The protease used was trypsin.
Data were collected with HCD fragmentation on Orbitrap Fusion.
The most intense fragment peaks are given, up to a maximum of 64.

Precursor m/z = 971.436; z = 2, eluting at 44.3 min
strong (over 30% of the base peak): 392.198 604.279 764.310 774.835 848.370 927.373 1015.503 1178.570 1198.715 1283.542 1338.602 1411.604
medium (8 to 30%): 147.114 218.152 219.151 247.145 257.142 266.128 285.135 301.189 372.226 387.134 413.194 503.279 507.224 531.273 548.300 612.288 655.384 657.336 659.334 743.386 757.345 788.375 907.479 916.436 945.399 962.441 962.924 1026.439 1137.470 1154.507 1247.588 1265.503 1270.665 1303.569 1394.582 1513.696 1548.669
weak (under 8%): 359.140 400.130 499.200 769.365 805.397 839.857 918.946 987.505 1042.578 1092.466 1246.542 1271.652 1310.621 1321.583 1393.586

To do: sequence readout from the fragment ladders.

Converting the precursor at m/z 971.436 (2+) to neutral mass gives 1940.857 Da.

y ladder from the C-terminus, baseline water + proton = 19.018:
y1 147.114: +128.096 = K
y2 218.152: +71.038 = A
y? 392.198: +174.046 = a mass that would fit S + S
y? 507.224: +115.026 = D
y? 604.279: +97.055 = P
y? 764.310: +160.031 = C(+57.02)
y? 927.373: +163.063 = Y
y? 1026.439: +99.066 = V
y? 1154.507: +128.068 = Q
y? 1283.542: +129.035 = E
y? 1411.604: +128.062 = Q
y? 1548.669: +137.065 = H
Taking the last y ion from MH+ leaves 393.20 = a gap of unknown composition

b ladder, read from the N-terminal end, beginning with a proton (1.007):
b2 247.145: +246.138 = a gap consistent with F + V
b4 531.273: +284.128 = a gap consistent with F + H
b5 659.334: +128.061 = Q
b6 788.375: +129.041 = E
b7 916.436: +128.061 = Q
b8 1015.503: +99.067 = V
b9 1178.570: +163.067 = Y
b10 1338.602: +160.032 = C(+57.02)

Given the precursor mass, the b ion at 247.145 and the y ion at 1548.669 break bonds that are 147.06 apart: F

Combined: <246.138>FHQEQVYC[Carbamidomethyl]PD<174.046>AK. These steps give only the mass of each gap.

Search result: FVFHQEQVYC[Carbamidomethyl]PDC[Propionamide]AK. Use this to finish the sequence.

246.138 = FV (calculated 246.137)
174.046 = C[Propionamide] (calculated 174.046)
Calculated mass 1940.855 Da; observed 1940.857 Da.

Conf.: 0.90
Fragment matches: y1 at 147.11 | y2 at 218.15 | y3 at 392.20 | y4 at 507.22 | y5 at 604.28 | y6 at 764.31 | y7 at 927.37 | y8 at 1026.44 | y9 at 1154.51 | y10 at 1283.54 | y11 at 1411.60 | y12 at 1548.67 | y12^2 at 774.84 | y13^2 at 848.37 | b2 at 247.15 | b4 at 531.27 | b5 at 659.33 | b6 at 788.38 | b7 at 916.44 | b8 at 1015.50 | b9 at 1178.57 | b10 at 1338.60 | y9-17 at 1137.47 | y11-18 at 1393.59 | y11-17 at 1394.58 | y13-17^2 at 839.86 | b10-17 at 1321.58 | a2 at 219.15 | a4 at 503.28 | a8 at 987.51 | p-18^2 at 962.44 | p-17^2 at 962.92 | internal FH-28 at 257.14 | internal HQ at 266.13 | internal FH at 285.14 | internal PDC[Propionamide] at 387.13 | internal FHQ at 413.19